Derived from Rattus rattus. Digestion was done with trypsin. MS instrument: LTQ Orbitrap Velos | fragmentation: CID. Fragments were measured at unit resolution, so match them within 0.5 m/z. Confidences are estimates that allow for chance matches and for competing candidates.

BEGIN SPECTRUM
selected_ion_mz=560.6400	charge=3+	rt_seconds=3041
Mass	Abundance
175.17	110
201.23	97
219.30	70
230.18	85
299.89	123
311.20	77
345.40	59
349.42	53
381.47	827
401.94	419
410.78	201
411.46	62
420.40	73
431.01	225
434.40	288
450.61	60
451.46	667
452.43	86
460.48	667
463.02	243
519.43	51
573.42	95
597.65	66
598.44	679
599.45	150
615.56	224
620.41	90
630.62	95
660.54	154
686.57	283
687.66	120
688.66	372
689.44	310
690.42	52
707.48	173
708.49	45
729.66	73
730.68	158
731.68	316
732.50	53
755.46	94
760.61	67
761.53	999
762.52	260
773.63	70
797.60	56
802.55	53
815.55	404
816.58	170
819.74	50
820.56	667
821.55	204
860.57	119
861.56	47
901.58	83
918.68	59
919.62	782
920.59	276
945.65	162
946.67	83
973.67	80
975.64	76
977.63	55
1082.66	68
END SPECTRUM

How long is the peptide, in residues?
Residue count: 9.

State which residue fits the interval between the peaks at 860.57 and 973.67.
Peak-to-peak difference 113.10; matches leucine or isoleucine (L/I), residue mass 113.08.

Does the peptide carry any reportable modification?
Yes, the peptide bears an iTRAQ 8-plex tag on the N-terminus, oxidation on M8 and an iTRAQ 8-plex tag on K9.

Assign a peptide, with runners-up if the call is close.
(+304.21)-DAESLVYM(+15.99)K(+304.21) [0.99]

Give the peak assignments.
299.89 y2^2, 345.40 b4-H2O^2, 381.47 y3^2, 401.94 b5-H2O^2, 410.78 b5^2, 420.40 b1, 431.01 y4^2, 434.40 y1-NH3, 451.46 y1, 452.43 y1 M+1, 460.48 b6^2, 598.44 y2, 599.45 y2 M+1, 615.56 b8^2, 620.41 b3, 707.48 b4, 708.49 b4 M+1, 761.53 y3, 762.52 y3 M+1, 802.55 b5-H2O, 820.56 b5, 821.55 b5 M+1, 860.57 y4, 861.56 y4 M+1, 901.58 b6-H2O, 919.62 b6, 920.59 b6 M+1, 973.67 y5, 1082.66 b7